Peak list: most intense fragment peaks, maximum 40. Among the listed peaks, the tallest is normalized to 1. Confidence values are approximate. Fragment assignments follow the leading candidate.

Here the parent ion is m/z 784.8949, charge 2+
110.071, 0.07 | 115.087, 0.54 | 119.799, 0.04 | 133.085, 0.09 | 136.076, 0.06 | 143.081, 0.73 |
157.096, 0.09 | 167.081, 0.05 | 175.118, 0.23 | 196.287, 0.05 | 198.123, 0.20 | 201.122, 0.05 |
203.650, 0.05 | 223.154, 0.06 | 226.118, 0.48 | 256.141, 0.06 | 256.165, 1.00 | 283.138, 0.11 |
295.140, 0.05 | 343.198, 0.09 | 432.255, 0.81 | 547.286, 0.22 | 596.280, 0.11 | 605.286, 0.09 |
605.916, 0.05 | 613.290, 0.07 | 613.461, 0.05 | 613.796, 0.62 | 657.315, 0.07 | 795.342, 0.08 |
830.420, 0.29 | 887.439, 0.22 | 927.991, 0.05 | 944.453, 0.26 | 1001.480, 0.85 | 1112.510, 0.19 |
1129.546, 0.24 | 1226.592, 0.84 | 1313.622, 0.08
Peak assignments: [(175.12, "y1 +R"), (432.26, "y4 +SVA"), (547.29, "y5 +D"), (830.42, "y7 +PW"), (887.44, "y8 +G"), (944.45, "y9 +G"), (1001.48, "y10 +G"), (1129.55, "y11 +Q"), (1226.59, "y12 +P"), (613.80, "y12++"), (1313.62, "y13 +S"), (657.32, "y13++"), (143.08, "b1 +[+43.0058]-V"), (256.17, "b2 +L"), (343.20, "b3 +S"), (1112.51, "y11-NH3"), (605.29, "y12-NH3++"), (115.09, "a1"), (198.12, "int(PQ-CO)"), (201.12, "int(LS)"), (226.12, "int(PQ)"), (283.14, "int(PQG)")]
Best candidate: [+43.0058]-VLSPQGGGPWDSVAR
Reliability: 0.99
Elemental formula: C68H105N21O22
Protein match: Advanced glycosylation end product-specific receptor (AGER, Q15109)
Taxon: Homo sapiens
Observed mass: 1567.775 Da

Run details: The sample comes from Homo sapiens. Experimental condition: material: lung tissue; clinical group: adjacent non-tumor lung; method: label-free LC-MS/MS, Q Exactive, basic reversed-phase fractionation; fraction: bRPLC fraction 10. Digestion of the proteins employed trypsin. The data were collected using HCD fragmentation.